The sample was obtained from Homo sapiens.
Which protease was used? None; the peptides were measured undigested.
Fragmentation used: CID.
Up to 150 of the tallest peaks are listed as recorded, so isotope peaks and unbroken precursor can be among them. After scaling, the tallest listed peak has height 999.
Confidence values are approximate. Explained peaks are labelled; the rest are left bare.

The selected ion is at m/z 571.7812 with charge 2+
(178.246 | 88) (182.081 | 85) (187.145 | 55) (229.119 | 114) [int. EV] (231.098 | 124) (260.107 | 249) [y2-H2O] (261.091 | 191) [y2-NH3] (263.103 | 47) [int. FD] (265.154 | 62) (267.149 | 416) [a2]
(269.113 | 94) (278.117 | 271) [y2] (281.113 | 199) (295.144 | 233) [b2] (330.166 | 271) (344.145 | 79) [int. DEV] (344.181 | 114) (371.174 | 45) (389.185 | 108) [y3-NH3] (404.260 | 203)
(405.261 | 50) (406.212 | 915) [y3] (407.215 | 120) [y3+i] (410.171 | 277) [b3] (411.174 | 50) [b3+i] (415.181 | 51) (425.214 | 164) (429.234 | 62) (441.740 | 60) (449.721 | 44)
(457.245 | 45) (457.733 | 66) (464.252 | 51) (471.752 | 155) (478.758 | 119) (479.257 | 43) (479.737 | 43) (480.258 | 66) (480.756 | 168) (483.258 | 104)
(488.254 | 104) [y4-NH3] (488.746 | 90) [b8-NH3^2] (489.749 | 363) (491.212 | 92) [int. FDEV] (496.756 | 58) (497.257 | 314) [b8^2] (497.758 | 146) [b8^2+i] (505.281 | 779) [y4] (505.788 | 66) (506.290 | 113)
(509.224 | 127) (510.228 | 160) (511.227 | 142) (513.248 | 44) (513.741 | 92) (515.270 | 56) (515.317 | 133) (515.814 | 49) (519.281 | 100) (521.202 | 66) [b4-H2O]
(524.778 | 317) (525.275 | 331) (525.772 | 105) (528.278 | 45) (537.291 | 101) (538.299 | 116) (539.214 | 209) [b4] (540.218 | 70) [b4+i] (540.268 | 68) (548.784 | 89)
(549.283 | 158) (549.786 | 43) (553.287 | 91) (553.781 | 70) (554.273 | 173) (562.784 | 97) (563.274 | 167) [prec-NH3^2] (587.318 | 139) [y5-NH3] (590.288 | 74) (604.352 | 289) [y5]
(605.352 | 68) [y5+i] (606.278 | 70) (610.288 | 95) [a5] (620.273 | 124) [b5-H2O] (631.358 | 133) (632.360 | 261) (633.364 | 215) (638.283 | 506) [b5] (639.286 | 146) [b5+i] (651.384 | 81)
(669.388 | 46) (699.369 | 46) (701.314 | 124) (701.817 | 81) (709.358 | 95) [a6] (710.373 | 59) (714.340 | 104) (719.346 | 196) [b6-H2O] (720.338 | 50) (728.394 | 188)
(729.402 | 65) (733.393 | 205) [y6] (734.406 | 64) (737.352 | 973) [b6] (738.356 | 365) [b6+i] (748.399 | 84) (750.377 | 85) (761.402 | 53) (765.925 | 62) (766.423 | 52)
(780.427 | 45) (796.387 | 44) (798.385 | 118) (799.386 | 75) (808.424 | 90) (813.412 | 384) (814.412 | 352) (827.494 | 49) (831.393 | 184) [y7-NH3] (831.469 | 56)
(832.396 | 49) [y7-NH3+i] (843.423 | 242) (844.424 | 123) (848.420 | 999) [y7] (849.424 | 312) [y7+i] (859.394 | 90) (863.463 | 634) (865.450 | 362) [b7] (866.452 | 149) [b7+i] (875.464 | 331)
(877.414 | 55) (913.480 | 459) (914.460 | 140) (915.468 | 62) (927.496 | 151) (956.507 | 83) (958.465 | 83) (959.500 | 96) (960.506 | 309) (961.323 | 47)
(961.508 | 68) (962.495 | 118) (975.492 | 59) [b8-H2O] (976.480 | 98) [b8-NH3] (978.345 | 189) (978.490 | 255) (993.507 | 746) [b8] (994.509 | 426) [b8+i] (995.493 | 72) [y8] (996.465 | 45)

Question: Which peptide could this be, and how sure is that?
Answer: FFDEVVKQM (0.99)

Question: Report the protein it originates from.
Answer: Coenzyme Q-binding protein COQ10 homolog B, mitochondrial (COQ10B, Q9H8M1), residues 200 to 208.

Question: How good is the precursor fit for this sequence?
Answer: The deviation from the calculated m/z of 571.7812 is +0.1 ppm.

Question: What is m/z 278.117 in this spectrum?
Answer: That's y2 at m/z 278.117, in other words the last 2 residues (QM), charge 1+.

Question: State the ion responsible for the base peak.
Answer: mz=848.420; ion=y7; description=the last 7 residues (DEVVKQM), charge 1+